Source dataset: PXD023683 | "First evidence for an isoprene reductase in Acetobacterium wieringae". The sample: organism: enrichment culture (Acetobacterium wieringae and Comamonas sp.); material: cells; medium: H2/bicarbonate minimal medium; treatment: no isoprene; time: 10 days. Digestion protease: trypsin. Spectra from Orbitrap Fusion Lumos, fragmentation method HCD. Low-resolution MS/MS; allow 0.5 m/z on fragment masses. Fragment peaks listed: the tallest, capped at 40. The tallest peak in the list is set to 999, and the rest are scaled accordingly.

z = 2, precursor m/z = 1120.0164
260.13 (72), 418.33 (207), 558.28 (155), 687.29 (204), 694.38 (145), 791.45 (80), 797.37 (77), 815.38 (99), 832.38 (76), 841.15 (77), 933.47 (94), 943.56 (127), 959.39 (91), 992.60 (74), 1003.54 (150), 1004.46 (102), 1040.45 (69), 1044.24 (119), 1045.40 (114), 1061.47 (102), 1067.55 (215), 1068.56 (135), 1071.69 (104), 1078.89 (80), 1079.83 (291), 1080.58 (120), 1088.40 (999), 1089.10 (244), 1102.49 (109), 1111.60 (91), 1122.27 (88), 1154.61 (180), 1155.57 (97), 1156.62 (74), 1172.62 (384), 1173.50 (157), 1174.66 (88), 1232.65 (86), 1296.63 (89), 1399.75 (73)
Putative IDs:
- PPSFEEQQTQPEM[Oxidation]FETGIK [99%]
Molecular formula: C98H147N23O35S | Theoretical neutral mass: 2238.0151 Da | Precursor mass error: +1.4 ppm | Intensity explained: 42% | Cleavages seen: 9 of 18 | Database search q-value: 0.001 | Observed mass: 2238.018 Da | Order taken from the database: P2-E5, T9-Q10, P11-M13, F14-E15, T16-G17, I18-K19
Matched peaks: 260.13 y2; 418.33 y4; 558.28 b5; 687.29 b6; 694.38 y6; 797.37 b7-18; 815.38 b7; 832.38 y14-18(2+); 943.56 b8; 1067.55 y9; 1068.56 y9 M+1; 1071.69 y18(2+); 1154.61 b10-18; 1155.57 b10-18 M+1; 1172.62 b10; 1173.50 b10 M+1; 1296.63 y11